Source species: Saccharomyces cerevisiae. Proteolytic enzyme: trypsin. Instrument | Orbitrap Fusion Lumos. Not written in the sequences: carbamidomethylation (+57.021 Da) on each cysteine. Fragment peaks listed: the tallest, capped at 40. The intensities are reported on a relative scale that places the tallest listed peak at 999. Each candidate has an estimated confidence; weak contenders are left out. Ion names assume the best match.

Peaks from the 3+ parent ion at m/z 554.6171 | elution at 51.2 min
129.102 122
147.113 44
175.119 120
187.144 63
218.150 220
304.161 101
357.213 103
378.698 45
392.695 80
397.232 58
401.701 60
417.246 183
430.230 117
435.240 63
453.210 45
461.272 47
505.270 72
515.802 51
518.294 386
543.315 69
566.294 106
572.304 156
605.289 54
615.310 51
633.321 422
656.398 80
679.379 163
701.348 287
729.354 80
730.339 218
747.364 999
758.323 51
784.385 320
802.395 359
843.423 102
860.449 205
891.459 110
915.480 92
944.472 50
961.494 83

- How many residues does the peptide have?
  14 residues long.

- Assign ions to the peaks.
  175.12	y1
304.16	y2
417.25	y3
518.29	y4
633.32	y5
747.36	y6
860.45	y7
961.49	y8
357.21	b3
572.30	b5
701.35	b6
802.40	b7
401.70	b7²⁺
915.48	b8
615.31	y5-H2O
729.35	y6-H2O
730.34	y6-NH3
843.42	y7-NH3
944.47	y8-NH3
784.39	b7-H2O
392.70	b7-H2O²⁺

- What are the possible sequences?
  KVESQETLNDTIER
P(correct): 99%